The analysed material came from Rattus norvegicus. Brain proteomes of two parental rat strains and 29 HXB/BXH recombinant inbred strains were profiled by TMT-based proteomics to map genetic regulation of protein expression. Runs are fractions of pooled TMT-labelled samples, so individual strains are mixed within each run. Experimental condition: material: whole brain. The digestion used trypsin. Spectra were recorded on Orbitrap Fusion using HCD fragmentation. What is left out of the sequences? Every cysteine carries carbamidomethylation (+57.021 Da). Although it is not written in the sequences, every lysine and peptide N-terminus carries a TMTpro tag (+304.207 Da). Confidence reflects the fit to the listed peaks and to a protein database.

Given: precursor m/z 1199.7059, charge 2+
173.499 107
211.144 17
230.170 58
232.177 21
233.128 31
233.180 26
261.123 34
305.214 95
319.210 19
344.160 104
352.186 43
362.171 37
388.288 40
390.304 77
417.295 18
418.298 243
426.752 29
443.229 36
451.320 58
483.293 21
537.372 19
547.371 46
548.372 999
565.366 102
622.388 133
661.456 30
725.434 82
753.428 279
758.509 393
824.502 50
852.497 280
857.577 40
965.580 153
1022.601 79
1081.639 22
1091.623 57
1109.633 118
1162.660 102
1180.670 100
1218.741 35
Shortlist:
  LFGMVLGSAPYTVPLPK (confident, 99%)
Elemental formula: C102[13C]14H186N20[15N]4O27S
Monoisotopic mass: 2397.3991 Da
Explained intensity: 89%
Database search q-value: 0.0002
Organism: Rattus norvegicus
Measured neutral mass: 2397.397 Da
Residues whose order the peaks leave open: P10-T12
Peak annotations: internal-PL 211.144, internal-PY-28 233.128, internal-PY 261.123, cleaved tag 305.214, internal-PYT-18 344.160, internal-PYT 362.171, a1 390.304, b1 418.298, y1 451.320, a2 537.372, y2 548.372, b2 565.366, b3 622.388, y3 661.456, a4 725.434, b4 753.428, y4 758.509, a5 824.502, b5 852.497, y5 857.577, b6 965.580, b7 1022.601, a8 1081.639, b8-18 1091.623, b8 1109.633, b9-18 1162.660, b9 1180.670, y8 1218.741